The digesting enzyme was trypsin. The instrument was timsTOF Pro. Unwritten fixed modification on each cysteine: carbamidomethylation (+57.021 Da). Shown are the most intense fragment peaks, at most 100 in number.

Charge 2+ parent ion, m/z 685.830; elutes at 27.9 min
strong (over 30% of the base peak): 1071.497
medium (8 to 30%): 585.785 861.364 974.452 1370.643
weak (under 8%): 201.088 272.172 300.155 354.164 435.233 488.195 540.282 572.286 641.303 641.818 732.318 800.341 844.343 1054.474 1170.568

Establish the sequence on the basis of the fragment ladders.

Precursor at m/z 685.830 and 2+, hence neutral mass 1369.645 Da.

Stepping through the y ions from the C-terminus, beginning from water plus a proton (19.018):
y2 272.172: +253.154 = a mass that would fit P + R
y3 435.233: +163.061 = Y
y4 572.286: +137.053 = H
y5 732.318: +160.032 = C(+57.02)
y6 861.364: +129.046 = E
y7 974.452: +113.088 = L/I
y8 1071.497: +97.045 = P
y9 1170.568: +99.071 = V
The whole peptide (MH+) lies 200.08 above the last y ion, matching a mass that would fit A + E

Stepping through the b ions from the N-terminus, beginning from a proton (1.007):
b2 201.088: +200.081 = a mass that would fit A + E
b3 300.155: +99.067 = V

Partial sequence: <gap 200.081>VPLECHY<gap 253.154>. L is written for L/I.

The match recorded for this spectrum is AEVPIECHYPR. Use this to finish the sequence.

- AE: calculated 200.080, observed 200.081
- PR: calculated 253.154, observed 253.154
Whole peptide: calculated 1369.645 Da, measured 1369.645.

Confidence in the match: 99%
Interpreted peaks:
- 201.088: b2
- 272.172: y2
- 300.155: b3
- 435.233: y3
- 572.286: y4
- 585.785: y9++
- 641.303: y10-H2O++
- 732.318: y5
- 800.341: int PIECHY
- 844.343: y6-NH3
- 861.364: y6
- 974.452: y7
- 1054.474: y8-NH3
- 1071.497: y8
- 1170.568: y9
- 1370.643: precursor